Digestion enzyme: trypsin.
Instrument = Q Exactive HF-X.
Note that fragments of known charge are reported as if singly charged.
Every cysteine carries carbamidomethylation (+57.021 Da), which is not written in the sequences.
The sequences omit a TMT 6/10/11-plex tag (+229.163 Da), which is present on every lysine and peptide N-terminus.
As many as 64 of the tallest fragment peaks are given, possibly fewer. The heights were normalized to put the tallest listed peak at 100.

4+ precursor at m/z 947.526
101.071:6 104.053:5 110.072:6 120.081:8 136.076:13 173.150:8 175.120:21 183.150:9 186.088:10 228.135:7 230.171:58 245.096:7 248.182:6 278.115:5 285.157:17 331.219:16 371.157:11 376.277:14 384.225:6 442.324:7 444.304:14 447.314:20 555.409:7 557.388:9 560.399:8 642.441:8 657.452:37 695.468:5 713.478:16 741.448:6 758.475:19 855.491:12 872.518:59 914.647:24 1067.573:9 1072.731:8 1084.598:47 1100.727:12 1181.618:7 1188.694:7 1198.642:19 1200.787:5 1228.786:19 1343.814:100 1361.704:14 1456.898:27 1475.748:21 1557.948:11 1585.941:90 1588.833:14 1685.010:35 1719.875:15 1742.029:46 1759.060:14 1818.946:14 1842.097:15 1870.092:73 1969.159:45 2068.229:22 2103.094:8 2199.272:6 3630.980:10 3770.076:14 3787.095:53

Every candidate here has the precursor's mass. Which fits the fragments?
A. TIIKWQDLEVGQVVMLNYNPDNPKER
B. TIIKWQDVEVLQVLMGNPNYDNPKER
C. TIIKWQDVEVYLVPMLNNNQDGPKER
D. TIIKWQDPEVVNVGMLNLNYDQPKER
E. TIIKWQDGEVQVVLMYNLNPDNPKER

It's A: TIIKWQDLEVGQVVMLNYNPDNPKER. For the b and y ions, the match counts are 26 for A, 12 for B, 9 for C, 9 for D and 16 for E.

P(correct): 99%
Fragment matches:
b7 1343.814
b9 1585.941
b12 1870.092
y5 872.518
cleaved tag 230.171
precursor 3787.095
y7 1084.598
b11 1742.029
b13 1969.159
b10 1685.010
b8 1456.898
b4 914.647
b14 2068.229
y1 175.120
y10 1475.748
y8 1198.642
b6 1228.786
y4 758.475
VGQ internal 285.157
b1 331.219
a12 1842.097
y12 1719.875
y9 1361.704
b2 444.304
y11 1588.833
y13 1818.946
Imm-Y 136.076
y5-NH3 855.491
b5 1100.727
a9 1557.948
GQ internal 186.088
b3 557.388
y7-NH3 1067.573
a5 1072.731
y16 2103.094
QV internal 228.135
y8-NH3 1181.618
Imm-Q 101.071
VGQV internal 384.225
b15 2199.272
y4-NH3 741.448
a6 1200.787
Imm-M 104.053
NY internal 278.115